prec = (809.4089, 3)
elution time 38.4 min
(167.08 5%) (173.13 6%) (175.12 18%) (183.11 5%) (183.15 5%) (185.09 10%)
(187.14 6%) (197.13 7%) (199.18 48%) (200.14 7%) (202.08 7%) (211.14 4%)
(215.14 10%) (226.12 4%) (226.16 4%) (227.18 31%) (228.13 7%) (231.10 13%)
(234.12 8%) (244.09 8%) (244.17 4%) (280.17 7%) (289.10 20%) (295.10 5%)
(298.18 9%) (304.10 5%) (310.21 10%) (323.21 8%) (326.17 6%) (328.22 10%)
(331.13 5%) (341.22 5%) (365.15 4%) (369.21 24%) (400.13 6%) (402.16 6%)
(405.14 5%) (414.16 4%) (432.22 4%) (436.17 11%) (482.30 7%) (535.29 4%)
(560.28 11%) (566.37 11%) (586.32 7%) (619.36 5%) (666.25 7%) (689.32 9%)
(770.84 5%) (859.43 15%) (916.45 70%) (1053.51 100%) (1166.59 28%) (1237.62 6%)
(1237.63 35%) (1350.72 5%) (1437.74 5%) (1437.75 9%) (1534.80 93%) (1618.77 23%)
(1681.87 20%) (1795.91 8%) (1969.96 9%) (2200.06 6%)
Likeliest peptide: LLTEC(pam)NFPSIAIHGGLEQQER
P(correct): 90%
Modifications: propionamide on C5
Calculated monoisotopic mass: 2425.2060 Da
Error: -0.5 ppm
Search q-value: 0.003
Protein: RNA helicase (PF3D7_0209800, Q9TY94)
Position in protein: 337-357
Organism: Plasmodium falciparum
Neutral mass: 2425.205 Da
Order taken from the database: G15-L16, Q19-E20
Peak labels: 167.08 is internal PS-H2O, 175.12 is y1, 185.09 is internal PS, 187.14 is internal LT-CO, 197.13 is internal LT-H2O, 199.18 is a2, 215.14 is internal LT, 227.18 is b2, 228.13 is internal GGL, 231.10 is internal TE, 280.17 is internal PSI-H2O, 289.10 is internal C(pam)N, 298.18 is internal PSI, 304.10 is internal EC(pam), 310.21 is b3-H2O, 328.22 is b3, 369.21 is internal PSIA, 405.14 is internal TEC(pam), 432.22 is y3, 436.17 is internal C(pam)NF, 482.30 is internal PSIAI, 560.28 is y4, 689.32 is y5, 859.43 is y7, 916.45 is y8, 1053.51 is y9, 1166.59 is y10, 1237.63 is y11, 1350.72 is y12, 1437.75 is y13, 1534.80 is y14, 1681.87 is y15, 1795.91 is y16, 1969.96 is y17, 2200.06 is y19

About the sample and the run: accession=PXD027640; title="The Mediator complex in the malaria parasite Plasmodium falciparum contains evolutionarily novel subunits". Sample origin: Plasmodium falciparum 3D7. Sample details: strain: 3D7; genotype: PfMed31 HA-tagged; treatment: bait: PfMed31-HA. Protein digestion was performed with trypsin. What were the spectra measured on? Q Exactive.